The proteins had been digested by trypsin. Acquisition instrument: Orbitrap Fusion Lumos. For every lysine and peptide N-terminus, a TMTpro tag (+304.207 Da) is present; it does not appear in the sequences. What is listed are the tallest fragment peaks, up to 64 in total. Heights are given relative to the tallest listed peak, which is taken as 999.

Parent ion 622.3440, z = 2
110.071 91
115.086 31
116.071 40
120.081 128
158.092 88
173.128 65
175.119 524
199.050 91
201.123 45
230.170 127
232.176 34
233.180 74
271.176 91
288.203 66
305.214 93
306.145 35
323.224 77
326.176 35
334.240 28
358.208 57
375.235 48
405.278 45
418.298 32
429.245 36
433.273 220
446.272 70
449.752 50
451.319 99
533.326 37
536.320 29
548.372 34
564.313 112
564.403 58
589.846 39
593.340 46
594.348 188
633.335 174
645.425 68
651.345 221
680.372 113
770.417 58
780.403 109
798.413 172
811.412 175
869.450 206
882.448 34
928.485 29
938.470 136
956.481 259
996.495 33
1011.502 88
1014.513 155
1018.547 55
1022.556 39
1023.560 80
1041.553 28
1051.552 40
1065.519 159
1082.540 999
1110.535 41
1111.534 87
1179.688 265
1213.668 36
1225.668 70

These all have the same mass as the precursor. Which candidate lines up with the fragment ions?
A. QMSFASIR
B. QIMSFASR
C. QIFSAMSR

A, QMSFASIR. Matching b and y ions: 13 for A, 3 for B and 3 for C.

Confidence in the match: 99%
Assigned peaks: 120.081 (imm F); 158.092 (y1-NH3); 173.128 (int SI-CO); 175.119 (y1); 201.123 (int SI); 271.176 (y2-NH3); 288.203 (y2); 305.214 (tag ion); 306.145 (int SFA); 358.208 (y3-NH3); 375.235 (y3); 405.278 (a1); 429.245 (y4-NH3); 433.273 (b1); 446.272 (y4); 536.320 (a2); 564.313 (b2); 593.340 (y5); 633.335 (b3-H2O); 651.345 (b3); 680.372 (y6); 770.417 (a4); 780.403 (b4-H2O); 798.413 (b4); 811.412 (y7); 869.450 (b5); 928.485 (a6); 938.470 (b6-H2O); 956.481 (b6); 1051.552 (b7-H2O)